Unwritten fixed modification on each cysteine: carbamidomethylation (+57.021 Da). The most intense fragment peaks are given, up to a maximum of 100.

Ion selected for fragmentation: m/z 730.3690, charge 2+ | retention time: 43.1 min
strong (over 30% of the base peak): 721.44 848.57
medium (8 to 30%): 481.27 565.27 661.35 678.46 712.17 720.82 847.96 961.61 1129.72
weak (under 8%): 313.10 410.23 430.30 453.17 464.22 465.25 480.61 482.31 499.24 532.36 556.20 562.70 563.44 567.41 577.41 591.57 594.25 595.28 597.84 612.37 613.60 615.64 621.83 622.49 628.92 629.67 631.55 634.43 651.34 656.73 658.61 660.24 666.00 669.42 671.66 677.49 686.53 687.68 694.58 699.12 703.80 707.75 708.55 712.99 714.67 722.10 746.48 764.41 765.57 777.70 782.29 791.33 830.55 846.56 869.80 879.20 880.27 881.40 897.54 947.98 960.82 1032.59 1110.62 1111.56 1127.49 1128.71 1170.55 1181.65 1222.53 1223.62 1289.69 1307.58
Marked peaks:
y4	563.44
y5	678.46
y6	791.33
y7	848.57
y8	961.61
y9	1032.59
y10	1129.72
y10²⁺	565.27
y11²⁺	622.49
b6	612.37
b8	782.29
b12	1307.58
y5-NH3	661.35
y7-H2O	830.55
b4-H2O	410.23
b5-H2O	481.27
b6-H2O	594.25
b7-H2O	651.34
b8-H2O	764.41
b12-H2O	1289.69
precursor-H2O²⁺	721.44
b8-H2O iso1	765.57
Suggested sequence: ESNPALGIDCLHK(+6.02), near certain
PTMs: a heavy SILAC label on K13; Molecular formula: C55[13C]6H100N18O21S; Monoisotopic mass: 1458.7232 Da; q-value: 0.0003; Order taken from the database: E1-S2, C10-H12

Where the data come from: The material is from Mus musculus. Protein cleavage by trypsin. The spectra were recorded on LTQ Orbitrap. Fragment masses are of low resolution, good to about 0.5 m/z.